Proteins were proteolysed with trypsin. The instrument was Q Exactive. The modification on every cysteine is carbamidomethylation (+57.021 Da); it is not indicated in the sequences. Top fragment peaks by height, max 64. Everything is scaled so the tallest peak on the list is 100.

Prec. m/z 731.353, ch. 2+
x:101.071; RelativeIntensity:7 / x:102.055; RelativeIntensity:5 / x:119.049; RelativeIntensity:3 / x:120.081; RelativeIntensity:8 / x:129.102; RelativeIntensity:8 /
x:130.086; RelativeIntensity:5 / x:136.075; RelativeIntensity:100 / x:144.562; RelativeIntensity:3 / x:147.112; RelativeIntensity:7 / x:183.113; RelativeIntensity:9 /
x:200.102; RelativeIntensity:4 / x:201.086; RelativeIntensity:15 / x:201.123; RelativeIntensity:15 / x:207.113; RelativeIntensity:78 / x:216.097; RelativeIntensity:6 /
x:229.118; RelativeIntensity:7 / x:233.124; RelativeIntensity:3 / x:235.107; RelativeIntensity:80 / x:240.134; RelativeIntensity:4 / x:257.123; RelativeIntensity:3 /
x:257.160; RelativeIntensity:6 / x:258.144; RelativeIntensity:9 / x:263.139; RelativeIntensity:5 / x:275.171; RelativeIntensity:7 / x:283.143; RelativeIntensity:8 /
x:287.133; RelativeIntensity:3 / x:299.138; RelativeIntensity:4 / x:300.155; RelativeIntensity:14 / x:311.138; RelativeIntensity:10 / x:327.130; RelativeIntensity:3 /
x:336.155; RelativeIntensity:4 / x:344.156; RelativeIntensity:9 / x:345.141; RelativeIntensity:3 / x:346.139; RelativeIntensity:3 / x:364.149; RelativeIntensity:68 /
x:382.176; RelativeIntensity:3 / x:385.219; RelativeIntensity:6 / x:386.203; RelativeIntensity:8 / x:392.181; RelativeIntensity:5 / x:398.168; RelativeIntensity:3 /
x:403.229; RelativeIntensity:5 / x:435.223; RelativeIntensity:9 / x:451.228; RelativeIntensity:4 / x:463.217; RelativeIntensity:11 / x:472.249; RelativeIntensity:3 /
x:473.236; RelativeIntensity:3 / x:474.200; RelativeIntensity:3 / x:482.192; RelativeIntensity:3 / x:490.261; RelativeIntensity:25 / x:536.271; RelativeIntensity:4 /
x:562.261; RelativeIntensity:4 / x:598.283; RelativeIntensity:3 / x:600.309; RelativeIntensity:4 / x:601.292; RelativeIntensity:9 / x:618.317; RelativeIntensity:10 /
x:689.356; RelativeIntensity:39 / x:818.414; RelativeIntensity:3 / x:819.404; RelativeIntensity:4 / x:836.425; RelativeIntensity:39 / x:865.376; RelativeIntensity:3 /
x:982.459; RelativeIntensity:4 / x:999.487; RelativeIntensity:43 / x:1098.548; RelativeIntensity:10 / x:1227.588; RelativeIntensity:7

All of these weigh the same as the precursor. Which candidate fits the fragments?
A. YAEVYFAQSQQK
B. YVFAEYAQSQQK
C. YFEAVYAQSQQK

Choose A, YAEVYFAQSQQK.

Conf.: near certain
Peak annotations: 101.071 is imm. Q | 102.055 is imm. E | 120.081 is imm. F | 129.102 is y1-H2O+ | 130.086 is y1-NH3+ | 136.075 is imm. Y | 147.112 is y1+ | 200.102 is AQ internal | 201.086 is AE internal | 201.123 is EV-CO internal | 207.113 is a2+ | 216.097 is QS internal | 229.118 is EV internal | 235.107 is b2+ | 257.123 is QQ internal | 257.160 is y2-H2O+ | 258.144 is y2-NH3+ | 263.139 is VY internal | 275.171 is y2+ | 283.143 is YF-CO internal | 287.133 is AQS internal | 300.155 is AEV internal | 311.138 is YF internal | 336.155 is a3+ | 344.156 is QSQ internal | 346.139 is b3-H2O+ | 364.149 is b3+ | 382.176 is YFA internal | 385.219 is y3-H2O+ | 386.203 is y3-NH3+ | 392.181 is EVY internal | 403.229 is y3+ | 435.223 is a4+ | 463.217 is b4+ | 472.249 is y4-H2O+ | 473.236 is y4-NH3+ | 490.261 is y4+ | 600.309 is y5-H2O+ | 601.292 is y5-NH3+ | 618.317 is y5+ | 689.356 is y6+ | 818.414 is y7-H2O+ | 819.404 is y7-NH3+ | 836.425 is y7+ | 982.459 is y8-NH3+ | 999.487 is y8+ | 1098.548 is y9+ | 1227.588 is y10+